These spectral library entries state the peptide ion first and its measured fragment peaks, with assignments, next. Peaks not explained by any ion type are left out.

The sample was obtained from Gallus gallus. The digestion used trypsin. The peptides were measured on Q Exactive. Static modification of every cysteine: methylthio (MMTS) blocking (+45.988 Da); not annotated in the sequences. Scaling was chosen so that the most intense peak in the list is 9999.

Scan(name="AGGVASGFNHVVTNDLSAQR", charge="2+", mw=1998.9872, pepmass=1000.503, ions={110.072: (1260, "imm H"), 120.081: (654, "imm F"), 175.119: (2627, "y1"), 214.119: (359, "internal-GGV"), 237.135: (461, "internal-HV"), 285.156: (2224, "b4"), 292.129: (2456, "internal-SGF"), 303.178: (573, "y2"), 328.198: (667, "a5"), 356.193: (831, "b5"), 374.215: (644, "y3"), 461.247: (1555, "y4"), 574.332: (5644, "y5"), 620.324: (1058, "y11++"), 677.346: (854, "y12++"), 689.353: (897, "y6"), 761.350: (605, "b9"), 770.877: (862, "y14-NH3++"), 779.390: (1880, "y14++"), 803.399: (1789, "y7"), 814.394: (1124, "y15-NH3++"), 822.910: (3696, "y15++"), 858.425: (2915, "y16++"), 898.414: (4689, "b10"), 904.449: (6762, "y8"), 969.486: (1700, "a11"), 979.477: (657, "b11-H2O"), 991.490: (8139, "precursor-H2O++"), 997.484: (3518, "b11"), 1003.516: (9999, "y9"), 1096.551: (2719, "b12"), 1102.584: (6440, "y10"), 1239.648: (4831, "y11"), 1336.662: (767, "y12-NH3"), 1353.686: (3232, "y12"), 1426.666: (1610, "b15"), 1540.750: (676, "y14-NH3"), 1557.775: (2109, "y14"), 1644.810: (2450, "y15")})
Confidence: 0.99

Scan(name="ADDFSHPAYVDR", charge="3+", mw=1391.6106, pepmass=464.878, ions={110.072: (7040, "imm H"), 112.088: (167, "imm R-NH3"), 120.081: (4458, "imm F"), 136.076: (1838, "imm Y"), 175.118: (2990, "y1"), 225.099: (1492, "internal-SH"), 273.119: (282, "y2-NH3"), 290.147: (206, "y2"), 302.098: (368, "b3"), 389.214: (241, "y3"), 420.213: (567, "y7-H2O++"), 429.215: (846, "y7++"), 459.200: (424, "precursor-NH3+++"), 472.733: (285, "y8++"), 546.260: (472, "y9++"), 552.279: (870, "y4"), 603.783: (528, "y10++"), 623.314: (1161, "y5"), 661.302: (500, "y11++"), 703.345: (503, "y6-NH3"), 720.367: (9999, "y6"), 857.424: (632, "y7"), 944.461: (575, "y8")})
Confidence: 0.99

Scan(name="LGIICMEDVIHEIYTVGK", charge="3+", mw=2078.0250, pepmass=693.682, ions={102.053: (400, "imm E"), 104.053: (1063, "imm M"), 110.072: (1715, "imm H"), 129.102: (3352, "y1-H2O"), 130.085: (1736, "y1-NH3"), 136.076: (1579, "imm Y"), 143.117: (2671, "a2"), 147.113: (2202, "y1"), 171.113: (4460, "b2"), 186.122: (2262, "y2-H2O"), 187.105: (1329, "y2-NH3"), 204.133: (9999, "y2"), 235.093: (1843, "internal-IC-CO"), 251.150: (443, "internal-IH"), 253.050: (2724, "internal-CM-CO"), 256.202: (699, "a3"), 261.091: (853, "internal-ME"), 263.088: (2395, "internal-IC"), 281.045: (2066, "internal-CM"), 284.197: (8295, "b3"), 303.203: (3249, "y3"), 344.145: (815, "internal-EDV"), 380.192: (1525, "internal-IHE"), 404.250: (2690, "y4"), 410.087: (1094, "internal-CME"), 433.193: (614, "internal-GIIC"), 473.752: (2014, "y8++"), 525.114: (2915, "internal-CMED"), 530.292: (824, "y9++"), 543.256: (795, "internal-HEIY"), 567.314: (2680, "y5"), 680.398: (1748, "y6"), 701.862: (1748, "y12++"), 767.383: (3108, "y13++"), 809.438: (3103, "y7"), 832.874: (646, "y14-H2O++"), 841.882: (7904, "y14++"), 898.423: (3589, "y15++"), 946.499: (7079, "y8"), 983.471: (650, "y17++"), 1059.583: (4304, "y9"), 1158.657: (1066, "y10"), 1273.681: (1605, "y11"), 1402.719: (1659, "y12"), 1533.761: (803, "y13"), 1682.758: (773, "y14")})
Confidence: 0.99

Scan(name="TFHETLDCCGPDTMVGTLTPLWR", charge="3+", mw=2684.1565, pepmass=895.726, ions={104.053: (799, "imm M"), 110.072: (901, "imm H"), 120.081: (236, "imm F"), 127.087: (227, "internal-GP-CO"), 155.080: (340, "internal-GP"), 175.119: (970, "y1"), 183.149: (142, "internal-PL-CO"), 205.100: (214, "internal-TM-CO"), 211.144: (165, "internal-PL"), 217.082: (140, "internal-DT"), 221.128: (209, "a2"), 233.095: (198, "internal-TM"), 240.135: (128, "internal-VGT-H2O"), 249.108: (145, "b4-H2O++"), 258.145: (122, "internal-VGT"), 265.031: (123, "internal-DC"), 267.109: (347, "internal-HE"), 296.126: (1704, "internal-PDT-H2O"), 314.137: (1185, "internal-PDT"), 344.171: (449, "y2-NH3"), 361.198: (326, "y2"), 386.182: (928, "b3"), 419.105: (375, "internal-CGPD"), 434.757: (170, "y7-H2O++"), 463.268: (168, "y8-H2O++"), 512.803: (130, "y9-H2O++"), 515.226: (876, "b4"), 554.310: (759, "y4-NH3"), 571.333: (3686, "y4"), 598.261: (305, "b5-H2O"), 616.273: (718, "b5"), 672.382: (3725, "y5"), 706.240: (702, "b12++"), 711.344: (511, "b6-H2O"), 729.354: (797, "b6"), 747.761: (1202, "b13-H2O++"), 756.766: (2228, "b13++"), 785.467: (1711, "y6"), 813.283: (258, "b14-H2O++"), 826.374: (179, "b7-H2O"), 844.383: (1557, "b7"), 886.513: (1991, "y7"), 925.527: (1400, "y8-H2O"), 943.536: (9999, "y8"), 993.381: (1043, "b8"), 1024.594: (908, "y9-H2O"), 1042.604: (4555, "y9"), 1114.381: (197, "a9"), 1142.377: (1186, "b9"), 1173.646: (898, "y10"), 1181.380: (315, "b10-H2O"), 1199.397: (2551, "b10"), 1274.696: (272, "y11"), 1411.479: (488, "b12"), 1494.511: (721, "b13-H2O"), 1512.529: (477, "b13")})
Confidence: 0.99